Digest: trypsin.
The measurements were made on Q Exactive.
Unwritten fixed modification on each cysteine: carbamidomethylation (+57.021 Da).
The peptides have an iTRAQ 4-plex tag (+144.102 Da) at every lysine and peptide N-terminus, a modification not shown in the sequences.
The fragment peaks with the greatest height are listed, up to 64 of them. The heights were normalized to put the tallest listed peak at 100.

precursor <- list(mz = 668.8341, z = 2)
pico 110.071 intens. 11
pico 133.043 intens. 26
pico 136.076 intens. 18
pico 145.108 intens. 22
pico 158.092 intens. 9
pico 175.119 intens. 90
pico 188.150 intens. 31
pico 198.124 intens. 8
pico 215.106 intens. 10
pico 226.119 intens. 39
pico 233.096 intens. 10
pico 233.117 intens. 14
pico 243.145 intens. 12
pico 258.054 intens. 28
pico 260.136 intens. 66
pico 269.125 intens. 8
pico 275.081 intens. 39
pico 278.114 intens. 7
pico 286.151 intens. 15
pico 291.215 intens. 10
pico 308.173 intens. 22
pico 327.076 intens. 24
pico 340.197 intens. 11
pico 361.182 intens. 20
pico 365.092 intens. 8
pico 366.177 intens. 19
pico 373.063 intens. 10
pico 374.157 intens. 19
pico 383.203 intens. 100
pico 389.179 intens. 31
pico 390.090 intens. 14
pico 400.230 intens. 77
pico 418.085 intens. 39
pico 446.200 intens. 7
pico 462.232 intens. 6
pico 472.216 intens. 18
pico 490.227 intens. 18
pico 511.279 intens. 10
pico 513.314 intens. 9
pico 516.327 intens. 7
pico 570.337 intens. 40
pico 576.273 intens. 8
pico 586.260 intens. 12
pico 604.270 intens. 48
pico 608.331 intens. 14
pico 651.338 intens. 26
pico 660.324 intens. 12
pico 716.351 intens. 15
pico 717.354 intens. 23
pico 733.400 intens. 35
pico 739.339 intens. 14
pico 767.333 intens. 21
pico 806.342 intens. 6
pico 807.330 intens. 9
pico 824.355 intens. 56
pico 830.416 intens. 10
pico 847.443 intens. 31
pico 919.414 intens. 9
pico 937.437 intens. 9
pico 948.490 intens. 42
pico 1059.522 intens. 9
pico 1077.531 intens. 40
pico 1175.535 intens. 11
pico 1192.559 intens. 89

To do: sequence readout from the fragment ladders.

Charge 2+ and m/z 668.8341 put the neutral mass of the precursor at 1335.654 Da.

y ladder (C-terminus first), start = water + proton (19.018):
y1 175.119: +156.101 = R
y3 400.230: +225.111 = a gap consistent with P + Q
y4 513.314: +113.084 = L/I
y5 570.337: +57.023 = G
y6 733.400: +163.063 = Y
y7 847.443: +114.043 = N
y8 948.490: +101.047 = T
y9 1077.531: +129.041 = E
Intact peptide (MH+) less the final y ion: 259.13 = D with the terminal +144.10

Take a proton (1.007) as the start and read the b series from the N-terminus:
b1 260.136: +259.129 = D with the terminal +144.10
b2 389.179: +129.043 = E
b3 490.227: +101.048 = T
b4 604.270: +114.043 = N
b5 767.333: +163.063 = Y
b6 824.355: +57.022 = G
b7 937.437: +113.082 = L/I
From: last b ion; to: whole peptide (MH+ - H2O); difference: 381.21 = a gap that this step does not resolve

These singly charged ions give only part of the sequence: DETNYGL[225.111 Da]R. Leu and Ile weigh the same, so both are written L.

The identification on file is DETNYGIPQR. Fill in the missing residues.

The gap of 225.111 is PQ, calculated 225.111.
Its calculated mass is 1335.654 Da, and the precursor gives 1335.654.

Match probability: 0.99
Labelled peaks: 136.08 immonium Y, 145.11 whole tag, 158.09 y1-17, 175.12 y1, 198.12 PQ-28 internal, 226.12 PQ internal, 260.14 b1, 278.11 NY internal, 286.15 y2-17, 361.18 a2, 383.20 y3-17, 389.18 b2, 400.23 y3, 462.23 a3, 472.22 b3-18, 490.23 b3, 513.31 y4, 570.34 y5, 576.27 a4, 586.26 b4-18, 604.27 b4, 660.32 prec-17^2, 733.40 y6, 739.34 a5, 767.33 b5, 806.34 b6-18, 807.33 b6-17, 824.36 b6, 830.42 y7-17, 847.44 y7, 937.44 b7, 948.49 y8, 1059.52 y9-18, 1077.53 y9